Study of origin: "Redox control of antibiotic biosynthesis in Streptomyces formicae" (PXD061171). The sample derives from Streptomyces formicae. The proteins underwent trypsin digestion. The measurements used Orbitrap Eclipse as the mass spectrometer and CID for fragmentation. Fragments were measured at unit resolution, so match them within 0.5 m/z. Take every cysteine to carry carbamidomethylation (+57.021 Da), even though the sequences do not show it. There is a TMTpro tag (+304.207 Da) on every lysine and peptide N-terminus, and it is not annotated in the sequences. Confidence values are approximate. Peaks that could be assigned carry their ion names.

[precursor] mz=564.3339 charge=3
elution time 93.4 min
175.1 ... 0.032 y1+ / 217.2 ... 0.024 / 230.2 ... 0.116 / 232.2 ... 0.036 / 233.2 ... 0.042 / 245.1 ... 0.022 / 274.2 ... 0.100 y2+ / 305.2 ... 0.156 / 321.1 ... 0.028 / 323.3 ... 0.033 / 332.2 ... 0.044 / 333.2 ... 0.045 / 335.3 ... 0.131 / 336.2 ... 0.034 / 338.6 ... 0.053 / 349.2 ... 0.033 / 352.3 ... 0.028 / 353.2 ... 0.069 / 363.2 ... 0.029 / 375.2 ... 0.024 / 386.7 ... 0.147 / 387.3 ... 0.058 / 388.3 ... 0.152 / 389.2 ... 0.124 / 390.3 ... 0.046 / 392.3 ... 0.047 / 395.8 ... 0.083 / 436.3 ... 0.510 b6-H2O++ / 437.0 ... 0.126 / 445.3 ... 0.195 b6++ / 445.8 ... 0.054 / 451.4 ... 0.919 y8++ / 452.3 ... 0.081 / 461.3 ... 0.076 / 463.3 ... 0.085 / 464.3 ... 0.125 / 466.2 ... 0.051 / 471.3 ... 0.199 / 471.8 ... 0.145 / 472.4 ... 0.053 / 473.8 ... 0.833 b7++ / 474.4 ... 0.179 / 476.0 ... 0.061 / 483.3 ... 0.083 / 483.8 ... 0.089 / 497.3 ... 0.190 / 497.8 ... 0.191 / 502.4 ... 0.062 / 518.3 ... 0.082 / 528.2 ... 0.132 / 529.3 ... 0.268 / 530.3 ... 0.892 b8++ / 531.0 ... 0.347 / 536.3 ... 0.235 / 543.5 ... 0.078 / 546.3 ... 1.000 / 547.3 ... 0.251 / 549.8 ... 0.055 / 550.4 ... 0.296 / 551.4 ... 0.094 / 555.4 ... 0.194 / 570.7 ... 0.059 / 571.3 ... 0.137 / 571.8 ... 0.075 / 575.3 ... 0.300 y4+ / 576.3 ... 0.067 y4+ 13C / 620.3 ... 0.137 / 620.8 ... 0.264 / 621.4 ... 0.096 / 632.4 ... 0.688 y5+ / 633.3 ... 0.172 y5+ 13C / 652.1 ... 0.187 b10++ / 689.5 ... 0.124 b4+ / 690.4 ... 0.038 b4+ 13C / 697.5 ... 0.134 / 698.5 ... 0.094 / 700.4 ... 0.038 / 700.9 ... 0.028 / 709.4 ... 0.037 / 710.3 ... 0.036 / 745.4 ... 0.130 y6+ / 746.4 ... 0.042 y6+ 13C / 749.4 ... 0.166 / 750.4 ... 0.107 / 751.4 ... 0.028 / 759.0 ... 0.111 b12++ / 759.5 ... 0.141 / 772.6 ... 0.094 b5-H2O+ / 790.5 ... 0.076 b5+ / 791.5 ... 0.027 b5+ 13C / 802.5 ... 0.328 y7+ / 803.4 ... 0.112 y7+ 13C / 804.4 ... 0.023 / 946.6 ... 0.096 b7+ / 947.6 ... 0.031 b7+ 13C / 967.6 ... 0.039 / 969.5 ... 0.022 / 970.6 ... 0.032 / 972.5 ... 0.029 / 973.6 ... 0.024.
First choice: LTAVTVGLGWDVR (confidence 99%)
Mods: only the fixed ones; Chemical formula: C71[13C]7H128N18[15N]2O21; Calculated mass: 1689.9738 Da; Matched intensity: 43%; Cleavages seen: 9 of 12; Termini: one end was not made by the enzyme